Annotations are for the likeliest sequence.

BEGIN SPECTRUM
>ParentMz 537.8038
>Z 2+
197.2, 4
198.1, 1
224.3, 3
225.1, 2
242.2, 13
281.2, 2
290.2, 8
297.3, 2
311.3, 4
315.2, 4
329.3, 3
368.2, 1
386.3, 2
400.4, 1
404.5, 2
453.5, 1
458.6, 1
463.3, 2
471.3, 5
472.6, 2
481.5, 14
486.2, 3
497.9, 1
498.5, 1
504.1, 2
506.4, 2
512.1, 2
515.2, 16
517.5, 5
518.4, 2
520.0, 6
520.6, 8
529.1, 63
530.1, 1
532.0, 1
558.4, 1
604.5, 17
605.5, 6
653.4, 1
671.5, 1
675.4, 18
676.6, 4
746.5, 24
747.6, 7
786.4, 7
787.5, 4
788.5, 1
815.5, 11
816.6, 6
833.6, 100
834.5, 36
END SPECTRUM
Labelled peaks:
224.3: b(2)-H2O
242.2: b(2)
290.2: y(2)
311.3: b(3)-H2O
329.3: b(3)
471.3: b(5)
481.5: y(9)++
517.5: y(4)
518.4: y(4) iso1
529.1: parent-H2O++
558.4: b(6)
604.5: y(5)
605.5: y(5) iso1
671.5: b(7)
675.4: y(6)
676.6: y(6) iso1
746.5: y(7)
747.6: y(7) iso1
815.5: y(8)-H2O
816.6: y(8)-H2O iso1
833.6: y(8)
834.5: y(8) iso1
Candidate peptides:
1. LKSAASLNS(fo)R (confidence 0.85)
Modified residues: formylation on S9
Elemental formula: C44H79N15O16
Monoisotopic mass: 1073.5829 Da
Precursor error: +9.4 ppm
Protein match: Serine protease 1 (PRSS1, P00760)
Location: 113-122
Precursor neutral mass: 1073.593 Da

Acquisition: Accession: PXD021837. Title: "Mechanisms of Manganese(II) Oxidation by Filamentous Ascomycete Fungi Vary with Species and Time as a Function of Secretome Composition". Protein digestion was performed with trypsin. The data come from LTQ Orbitrap. Fragment masses are of low resolution, good to about 0.5 m/z.